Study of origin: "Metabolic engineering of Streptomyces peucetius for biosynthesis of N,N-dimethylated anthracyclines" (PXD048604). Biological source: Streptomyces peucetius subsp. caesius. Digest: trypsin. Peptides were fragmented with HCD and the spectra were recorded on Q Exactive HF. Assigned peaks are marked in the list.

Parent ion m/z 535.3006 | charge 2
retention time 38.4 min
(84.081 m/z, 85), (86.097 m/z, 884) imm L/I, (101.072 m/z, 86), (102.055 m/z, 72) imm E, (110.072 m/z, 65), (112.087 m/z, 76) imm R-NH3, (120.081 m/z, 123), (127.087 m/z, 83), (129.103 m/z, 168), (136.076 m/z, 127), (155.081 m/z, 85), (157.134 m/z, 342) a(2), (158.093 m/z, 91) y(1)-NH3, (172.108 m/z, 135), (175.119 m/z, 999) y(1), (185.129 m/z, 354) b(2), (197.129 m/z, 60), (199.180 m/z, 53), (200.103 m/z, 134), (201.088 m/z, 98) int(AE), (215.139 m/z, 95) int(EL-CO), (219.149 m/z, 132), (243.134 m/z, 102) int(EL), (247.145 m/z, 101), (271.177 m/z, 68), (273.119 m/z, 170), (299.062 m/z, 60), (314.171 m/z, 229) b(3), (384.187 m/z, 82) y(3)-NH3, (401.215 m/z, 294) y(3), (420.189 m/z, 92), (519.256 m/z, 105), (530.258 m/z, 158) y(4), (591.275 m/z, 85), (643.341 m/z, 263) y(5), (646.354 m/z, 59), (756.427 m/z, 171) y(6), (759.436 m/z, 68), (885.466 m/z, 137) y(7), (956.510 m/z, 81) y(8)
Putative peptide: IAELLEPER
How sure: near certain
Calculated monoisotopic mass: 1068.5815 Da | Share of listed intensity explained: 68% | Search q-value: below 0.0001 | Species: Streptomyces peucetius | Observed mass: 1068.587 Da | Stretches of unproven order: P7-E8